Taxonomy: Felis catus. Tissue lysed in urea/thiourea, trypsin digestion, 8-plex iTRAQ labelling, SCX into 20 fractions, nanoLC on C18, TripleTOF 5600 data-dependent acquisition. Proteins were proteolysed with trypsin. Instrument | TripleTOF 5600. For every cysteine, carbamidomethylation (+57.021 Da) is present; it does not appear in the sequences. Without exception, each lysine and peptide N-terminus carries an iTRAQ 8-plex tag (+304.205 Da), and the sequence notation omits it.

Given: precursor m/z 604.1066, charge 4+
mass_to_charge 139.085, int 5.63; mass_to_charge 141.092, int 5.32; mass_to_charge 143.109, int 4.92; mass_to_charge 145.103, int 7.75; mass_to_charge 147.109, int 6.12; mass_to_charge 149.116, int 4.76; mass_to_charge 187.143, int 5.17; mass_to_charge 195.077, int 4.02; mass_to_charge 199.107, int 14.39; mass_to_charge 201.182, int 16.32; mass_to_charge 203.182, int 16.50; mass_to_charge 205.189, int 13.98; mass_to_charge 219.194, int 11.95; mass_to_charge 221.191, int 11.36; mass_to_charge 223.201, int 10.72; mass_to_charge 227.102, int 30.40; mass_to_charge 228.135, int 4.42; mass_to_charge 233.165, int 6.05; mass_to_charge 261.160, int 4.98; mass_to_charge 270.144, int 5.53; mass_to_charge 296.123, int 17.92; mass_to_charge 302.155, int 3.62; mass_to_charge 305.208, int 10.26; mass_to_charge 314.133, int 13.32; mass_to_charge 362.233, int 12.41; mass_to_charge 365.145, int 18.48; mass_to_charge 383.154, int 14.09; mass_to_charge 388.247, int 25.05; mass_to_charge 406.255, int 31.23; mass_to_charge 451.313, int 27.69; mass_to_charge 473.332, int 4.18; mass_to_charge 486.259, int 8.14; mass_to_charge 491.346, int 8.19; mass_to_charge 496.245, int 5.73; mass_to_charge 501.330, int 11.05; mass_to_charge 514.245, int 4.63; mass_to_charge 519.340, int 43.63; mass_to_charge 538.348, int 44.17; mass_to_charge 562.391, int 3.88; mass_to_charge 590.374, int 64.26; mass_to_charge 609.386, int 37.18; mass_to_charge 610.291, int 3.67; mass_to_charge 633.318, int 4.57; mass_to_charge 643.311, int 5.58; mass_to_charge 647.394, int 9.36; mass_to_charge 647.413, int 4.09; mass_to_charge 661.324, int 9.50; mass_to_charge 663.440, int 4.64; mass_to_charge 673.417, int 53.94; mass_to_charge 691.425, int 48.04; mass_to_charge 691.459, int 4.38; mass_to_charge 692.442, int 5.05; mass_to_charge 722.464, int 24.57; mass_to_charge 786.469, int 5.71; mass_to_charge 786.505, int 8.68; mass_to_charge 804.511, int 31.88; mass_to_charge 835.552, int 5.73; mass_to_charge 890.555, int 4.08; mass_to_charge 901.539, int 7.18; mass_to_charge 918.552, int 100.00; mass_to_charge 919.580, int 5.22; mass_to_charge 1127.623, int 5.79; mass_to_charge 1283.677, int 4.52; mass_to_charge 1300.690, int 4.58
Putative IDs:
- TLATLNPESSLFIIASK - 99%
Calculated mass: 2412.4089 Da
Precursor mass error: -4.8 ppm
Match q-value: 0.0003
Source protein: Glucose-6-phosphate isomerase (GPI, A0ABI7XMM7)
Location: 275-291
Taxon: Felis catus
Residues whose order the peaks leave open: P7-F12
Annotated peaks: 199.107 int. PE-CO, 227.102 int. PE, 228.135 int. LN, 261.160 y2-NH3 2+, 296.123 int. PES-H2O, 314.133 int. PES, 406.255 b1, 451.313 y1, 491.346 a2, 501.330 b2-H2O, 514.245 int. PESSL, 519.340 b2, 538.348 y2, 562.391 a3, 590.374 b3, 609.386 y3, 673.417 b4-H2O, 691.425 b4, 722.464 y4, 786.505 b5-H2O, 804.511 b5, 835.552 y5, 890.555 a6, 901.539 b6-NH3, 918.552 b6, 1127.623 b8-NH3, 1300.690 b10-H2O